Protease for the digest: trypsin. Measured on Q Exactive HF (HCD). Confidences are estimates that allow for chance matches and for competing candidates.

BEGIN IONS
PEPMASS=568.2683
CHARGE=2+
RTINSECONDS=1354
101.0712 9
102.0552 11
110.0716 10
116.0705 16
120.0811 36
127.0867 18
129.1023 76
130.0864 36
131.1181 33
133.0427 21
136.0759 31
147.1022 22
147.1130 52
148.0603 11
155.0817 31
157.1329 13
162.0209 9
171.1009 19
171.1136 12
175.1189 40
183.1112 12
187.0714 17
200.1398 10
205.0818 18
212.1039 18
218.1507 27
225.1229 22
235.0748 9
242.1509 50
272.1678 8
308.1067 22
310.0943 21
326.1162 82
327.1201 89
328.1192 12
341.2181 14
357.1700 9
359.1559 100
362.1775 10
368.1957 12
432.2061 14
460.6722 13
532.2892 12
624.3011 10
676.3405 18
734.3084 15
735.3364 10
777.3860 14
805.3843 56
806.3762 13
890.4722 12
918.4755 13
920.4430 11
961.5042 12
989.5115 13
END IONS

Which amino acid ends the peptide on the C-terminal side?
Glutamate [E].

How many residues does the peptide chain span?
It has 11 residues.

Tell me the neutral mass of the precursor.
1134.522 Da [(m/z − 1.00728) × 2].

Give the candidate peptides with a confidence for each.
SKDTPFTPGGE
Confidence: 98%
Lower-ranked matches: none

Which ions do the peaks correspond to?
148.0603 -> y1+, 205.0818 -> y2+, 359.1559 -> y4+, 805.3843 -> y8+, 432.2061 -> b4+, 676.3405 -> b6+, 777.3860 -> b7+, 187.0714 -> y2-H2O+, 212.1039 -> int(PGG), 102.0552 -> immonium E, 120.0811 -> immonium F

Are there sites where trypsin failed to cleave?
The chain stayed uncut after K2, which makes 1.

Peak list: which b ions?
b4, b6 and b7.

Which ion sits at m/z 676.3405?
The ion b6+ accounts for m/z 676.3405: the first 6 residues (SKDTPF), charge 1+.